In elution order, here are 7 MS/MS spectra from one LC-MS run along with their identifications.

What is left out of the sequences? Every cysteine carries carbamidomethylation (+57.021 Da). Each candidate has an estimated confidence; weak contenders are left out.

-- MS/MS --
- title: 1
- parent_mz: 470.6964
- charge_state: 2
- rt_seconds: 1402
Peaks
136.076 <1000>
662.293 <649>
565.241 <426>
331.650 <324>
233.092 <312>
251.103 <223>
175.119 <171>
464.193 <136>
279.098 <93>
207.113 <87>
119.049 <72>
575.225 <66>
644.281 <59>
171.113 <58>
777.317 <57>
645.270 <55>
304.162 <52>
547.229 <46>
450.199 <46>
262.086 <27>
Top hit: YDPTCER, probability 0.99
Fragment assignments: 175.119 = y1 +R; 304.162 = y2 +E; 464.193 = y3 +C; 565.241 = y4 +T; 662.293 = y5 +P; 331.650 = y5^2; 777.317 = y6 +D; 279.098 = b2 +YD; 547.229 = y4-H2O; 644.281 = y5-H2O; 645.270 = y5-NH3; 251.103 = a2; 262.086 = int(TC); 136.076 = imm Y

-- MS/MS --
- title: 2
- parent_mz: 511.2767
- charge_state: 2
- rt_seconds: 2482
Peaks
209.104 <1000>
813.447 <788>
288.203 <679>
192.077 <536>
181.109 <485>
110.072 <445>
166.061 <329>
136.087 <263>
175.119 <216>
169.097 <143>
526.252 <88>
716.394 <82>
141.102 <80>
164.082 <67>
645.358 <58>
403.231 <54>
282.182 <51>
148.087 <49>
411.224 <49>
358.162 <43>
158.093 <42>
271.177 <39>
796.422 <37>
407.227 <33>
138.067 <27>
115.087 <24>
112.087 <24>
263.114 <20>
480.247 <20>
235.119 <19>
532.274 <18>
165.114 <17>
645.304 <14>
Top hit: AHPALEDLR, probability 0.99
Fragment assignments: 175.119 = y1 +R; 288.203 = y2 +L; 403.231 = y3 +D; 532.274 = y4 +E; 645.358 = y5 +L; 716.394 = y6 +A; 813.447 = y7 +P; 407.227 = y7^2; 209.104 = b2 +AH; 158.093 = y1-NH3; 271.177 = y2-NH3; 796.422 = y7-NH3; 181.109 = a2; 141.102 = int(PA-CO); 169.097 = int(PA); 235.119 = int(HP); 282.182 = int(PAL); 358.162 = int(LED); 411.224 = int(PALE); 526.252 = int(PALED); 110.072 = imm H; 112.087 = imm R-NH3

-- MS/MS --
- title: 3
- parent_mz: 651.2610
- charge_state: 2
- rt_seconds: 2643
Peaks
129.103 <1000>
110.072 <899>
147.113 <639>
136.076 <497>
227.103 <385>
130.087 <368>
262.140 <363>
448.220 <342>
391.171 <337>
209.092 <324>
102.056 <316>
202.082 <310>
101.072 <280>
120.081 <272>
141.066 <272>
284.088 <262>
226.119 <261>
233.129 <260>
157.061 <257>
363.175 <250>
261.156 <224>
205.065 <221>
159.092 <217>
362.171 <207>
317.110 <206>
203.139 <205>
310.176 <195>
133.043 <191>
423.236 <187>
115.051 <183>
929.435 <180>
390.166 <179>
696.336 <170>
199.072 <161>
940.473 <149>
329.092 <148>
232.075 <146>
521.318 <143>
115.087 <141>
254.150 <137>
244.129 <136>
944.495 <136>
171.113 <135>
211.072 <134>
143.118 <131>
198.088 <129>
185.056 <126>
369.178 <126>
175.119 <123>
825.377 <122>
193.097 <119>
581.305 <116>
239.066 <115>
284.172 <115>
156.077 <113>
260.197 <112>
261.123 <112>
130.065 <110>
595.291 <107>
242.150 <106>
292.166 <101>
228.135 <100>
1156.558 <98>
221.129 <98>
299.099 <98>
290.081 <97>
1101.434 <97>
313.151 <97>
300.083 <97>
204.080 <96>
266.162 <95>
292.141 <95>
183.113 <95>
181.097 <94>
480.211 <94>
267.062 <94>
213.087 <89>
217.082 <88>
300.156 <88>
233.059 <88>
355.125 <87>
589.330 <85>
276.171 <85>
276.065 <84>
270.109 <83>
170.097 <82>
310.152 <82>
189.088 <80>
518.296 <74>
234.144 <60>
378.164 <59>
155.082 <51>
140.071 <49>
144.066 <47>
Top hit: SNDCETFWDK, probability 0.99
Fragment assignments: 147.113 = y1 +K; 262.140 = y2 +D; 448.220 = y3 +W; 595.291 = y4 +F; 696.336 = y5 +T; 825.377 = y6 +E; 202.082 = b2 +SN; 317.110 = b3 +D; 129.103 = y1-H2O; 130.087 = y1-NH3; 244.129 = y2-H2O; 185.056 = b2-NH3; 299.099 = b3-H2O; 300.083 = b3-NH3; 378.164 = int(ETF); 102.056 = imm E; 120.081 = imm F; 133.043 = imm C(cam); 159.092 = imm W

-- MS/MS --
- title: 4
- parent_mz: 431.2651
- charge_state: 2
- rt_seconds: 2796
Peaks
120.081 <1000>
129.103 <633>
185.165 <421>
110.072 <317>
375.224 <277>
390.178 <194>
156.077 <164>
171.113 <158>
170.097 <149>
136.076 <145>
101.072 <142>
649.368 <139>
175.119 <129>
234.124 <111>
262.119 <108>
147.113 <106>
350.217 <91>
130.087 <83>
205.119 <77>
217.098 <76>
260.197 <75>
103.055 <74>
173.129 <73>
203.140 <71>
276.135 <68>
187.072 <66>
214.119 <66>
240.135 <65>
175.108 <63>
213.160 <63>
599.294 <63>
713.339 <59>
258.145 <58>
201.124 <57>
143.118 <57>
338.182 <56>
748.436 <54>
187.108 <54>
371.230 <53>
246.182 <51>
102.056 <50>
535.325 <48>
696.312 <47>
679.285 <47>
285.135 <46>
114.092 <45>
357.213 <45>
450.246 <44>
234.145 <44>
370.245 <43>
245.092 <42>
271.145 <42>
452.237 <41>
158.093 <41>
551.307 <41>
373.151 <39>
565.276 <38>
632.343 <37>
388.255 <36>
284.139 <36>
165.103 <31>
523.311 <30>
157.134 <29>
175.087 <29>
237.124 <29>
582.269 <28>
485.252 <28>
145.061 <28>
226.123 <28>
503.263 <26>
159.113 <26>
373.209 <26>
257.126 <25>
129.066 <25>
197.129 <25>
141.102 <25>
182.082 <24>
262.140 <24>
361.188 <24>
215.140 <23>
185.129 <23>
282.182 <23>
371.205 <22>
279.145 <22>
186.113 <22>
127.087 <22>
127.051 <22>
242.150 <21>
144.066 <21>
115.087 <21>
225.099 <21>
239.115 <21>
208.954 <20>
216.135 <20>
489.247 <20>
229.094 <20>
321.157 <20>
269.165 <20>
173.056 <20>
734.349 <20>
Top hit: LVNFQLK, probability 0.99
Fragment assignments: 147.113 = y1 +K; 260.197 = y2 +L; 388.255 = y3 +Q; 535.325 = y4 +F; 649.368 = y5 +N; 748.436 = y6 +V; 213.160 = b2 +LV; 129.103 = y1-H2O; 130.087 = y1-NH3; 370.245 = y3-H2O; 371.230 = y3-NH3; 632.343 = y5-NH3; 185.165 = a2; 361.188 = int(VNF); 390.178 = int(NFQ); 489.247 = int(VNFQ); 503.263 = int(NFQL); 101.072 = imm Q; 120.081 = imm F

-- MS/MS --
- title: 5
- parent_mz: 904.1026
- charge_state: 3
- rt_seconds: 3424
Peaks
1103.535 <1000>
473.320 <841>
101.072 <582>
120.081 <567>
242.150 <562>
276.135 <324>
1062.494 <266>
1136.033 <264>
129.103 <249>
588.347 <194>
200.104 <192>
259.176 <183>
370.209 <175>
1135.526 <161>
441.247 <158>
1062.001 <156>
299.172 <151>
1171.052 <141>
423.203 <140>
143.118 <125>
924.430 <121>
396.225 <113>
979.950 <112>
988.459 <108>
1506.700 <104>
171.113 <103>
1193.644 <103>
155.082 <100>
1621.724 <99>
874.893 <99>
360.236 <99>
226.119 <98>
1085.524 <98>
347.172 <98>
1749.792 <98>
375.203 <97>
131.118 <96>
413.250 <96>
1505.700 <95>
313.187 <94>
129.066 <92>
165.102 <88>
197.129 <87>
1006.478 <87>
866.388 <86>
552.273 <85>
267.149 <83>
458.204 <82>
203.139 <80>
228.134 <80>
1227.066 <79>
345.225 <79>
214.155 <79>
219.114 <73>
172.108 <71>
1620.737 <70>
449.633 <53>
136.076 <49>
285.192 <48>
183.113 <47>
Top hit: AGLQAFFQVQDCNKPSSEDDIRGK, probability 0.99
Fragment assignments: 360.236 = y3 +RGK; 473.320 = y4 +I; 588.347 = y5 +D; 1006.478 = y9; 1103.535 = y10 +P; 552.273 = y10^2; 1505.700 = y13 +CNK; 1620.737 = y14 +D; 874.893 = y15^2 +Q; 924.430 = y16^2 +V; 988.459 = y17^2 +Q; 1062.001 = y18^2 +F; 1135.526 = y19^2 +F; 1171.052 = y20^2 +A; 129.066 = b2 +AG; 242.150 = b3 +L; 370.209 = b4 +Q; 441.247 = b5 +A; 129.103 = y1-H2O; 172.108 = y3-NH3^2; 1085.524 = y10-H2O; 866.388 = y15-NH3^2; 979.950 = y17-NH3^2; 101.072 = a2; 214.155 = a3; 413.250 = a5; 143.118 = int(GL-CO); 171.113 = int(GL); 200.104 = int(QA); 219.114 = int(AF); 228.134 = int(QV); 276.135 = int(FQ); 299.172 = int(GLQ); 313.187 = int(LQA); 347.172 = int(QAF); 375.203 = int(FQV); 423.203 = int(FFQ); 120.081 = imm F; 1062.494 = y18^2 M+1; 1136.033 = y19^2 M+1; 1506.700 = y13 M+1

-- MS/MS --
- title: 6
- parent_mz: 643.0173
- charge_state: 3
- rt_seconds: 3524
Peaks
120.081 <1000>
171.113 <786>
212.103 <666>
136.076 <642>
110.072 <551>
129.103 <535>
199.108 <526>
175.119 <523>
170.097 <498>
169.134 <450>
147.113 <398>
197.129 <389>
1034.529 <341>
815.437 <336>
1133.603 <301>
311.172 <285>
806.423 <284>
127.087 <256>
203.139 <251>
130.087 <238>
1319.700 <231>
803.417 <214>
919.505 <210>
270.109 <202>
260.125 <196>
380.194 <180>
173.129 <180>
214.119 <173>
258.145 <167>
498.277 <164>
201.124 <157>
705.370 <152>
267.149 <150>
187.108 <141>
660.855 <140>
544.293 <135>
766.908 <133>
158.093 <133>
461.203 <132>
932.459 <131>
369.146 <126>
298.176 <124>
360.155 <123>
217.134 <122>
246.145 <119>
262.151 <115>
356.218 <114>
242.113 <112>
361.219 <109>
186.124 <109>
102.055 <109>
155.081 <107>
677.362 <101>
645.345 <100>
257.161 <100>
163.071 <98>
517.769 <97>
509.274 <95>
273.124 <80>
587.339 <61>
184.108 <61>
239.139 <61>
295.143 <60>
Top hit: VPTPNVSVVDLTCRLEK, probability 0.99
Fragment assignments: 147.113 = y1 +K; 705.370 = y5; 806.423 = y6 +T; 919.505 = y7 +L; 1034.529 = y8 +D; 517.769 = y8^2; 1133.603 = y9 +V; 1319.700 = y11 +SV; 766.908 = y13^2 +NV; 815.437 = y14^2 +P; 197.129 = b2 +VP; 298.176 = b3 +T; 509.274 = b5 +PN; 129.103 = y1-H2O; 130.087 = y1-NH3; 258.145 = y2-H2O; 677.362 = b7-H2O; 169.134 = a2; 311.172 = int(PNV); 102.055 = imm E

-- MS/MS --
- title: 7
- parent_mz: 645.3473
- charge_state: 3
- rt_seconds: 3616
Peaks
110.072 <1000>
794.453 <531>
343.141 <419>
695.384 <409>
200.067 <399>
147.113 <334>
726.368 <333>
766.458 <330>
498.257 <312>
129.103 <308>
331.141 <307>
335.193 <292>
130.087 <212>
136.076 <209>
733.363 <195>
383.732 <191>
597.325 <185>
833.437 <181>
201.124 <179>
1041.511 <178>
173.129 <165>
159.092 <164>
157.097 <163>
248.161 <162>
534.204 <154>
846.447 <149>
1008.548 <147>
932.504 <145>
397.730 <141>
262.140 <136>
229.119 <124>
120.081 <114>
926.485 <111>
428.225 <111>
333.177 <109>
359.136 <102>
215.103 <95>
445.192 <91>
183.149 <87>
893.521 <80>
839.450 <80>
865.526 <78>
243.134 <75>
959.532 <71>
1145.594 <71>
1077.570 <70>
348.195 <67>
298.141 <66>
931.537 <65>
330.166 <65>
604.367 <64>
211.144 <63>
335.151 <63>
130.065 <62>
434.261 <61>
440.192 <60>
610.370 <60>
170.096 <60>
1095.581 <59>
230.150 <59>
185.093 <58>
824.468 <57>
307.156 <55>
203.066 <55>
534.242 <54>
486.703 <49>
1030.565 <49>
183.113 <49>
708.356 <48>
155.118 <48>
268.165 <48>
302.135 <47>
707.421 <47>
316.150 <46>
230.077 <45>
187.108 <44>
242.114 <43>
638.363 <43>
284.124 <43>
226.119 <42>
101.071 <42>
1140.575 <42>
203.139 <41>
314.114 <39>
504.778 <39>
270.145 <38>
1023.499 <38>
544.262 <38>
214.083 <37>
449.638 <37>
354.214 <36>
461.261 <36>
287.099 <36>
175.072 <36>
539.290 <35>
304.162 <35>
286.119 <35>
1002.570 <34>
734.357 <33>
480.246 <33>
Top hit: SPSRPLGVVDSIEVYSTK, probability 0.99
Fragment assignments: 147.113 = y1 +K; 248.161 = y2 +T; 335.193 = y3 +S; 498.257 = y4 +Y; 597.325 = y5 +V; 726.368 = y6 +E; 839.450 = y7 +I; 926.485 = y8 +S; 1041.511 = y9 +D; 1140.575 = y10 +V; 185.093 = b2 +SP; 428.225 = b4 +SR; 638.363 = b6 +PL; 695.384 = b7 +G; 348.195 = b7^2; 794.453 = b8 +V; 397.730 = b8^2; 893.521 = b9 +V; 1008.548 = b10 +D; 504.778 = b10^2; 1095.581 = b11 +S; 129.103 = y1-H2O; 130.087 = y1-NH3; 230.150 = y2-H2O; 480.246 = y4-H2O; 708.356 = y6-H2O; 1023.499 = y9-H2O; 1077.570 = b11-H2O; 539.290 = b11-H2O^2; 157.097 = a2; 610.370 = a6; 766.458 = a8; 865.526 = a9; 268.165 = int(PLG); 284.124 = int(VDS-H2O); 298.141 = int(DSI-H2O); 302.135 = int(VDS); 316.150 = int(DSI); 330.166 = int(SIE); 445.192 = int(DSIE); 136.076 = imm Y

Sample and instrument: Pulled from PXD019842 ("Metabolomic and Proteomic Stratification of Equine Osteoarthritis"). The biological material was derived from Equus caballus. Experimental condition: material: synovial fluid; extract: ProteoMiner depleted. Cleaved with trypsin. Instrument of acquisition: Q Exactive.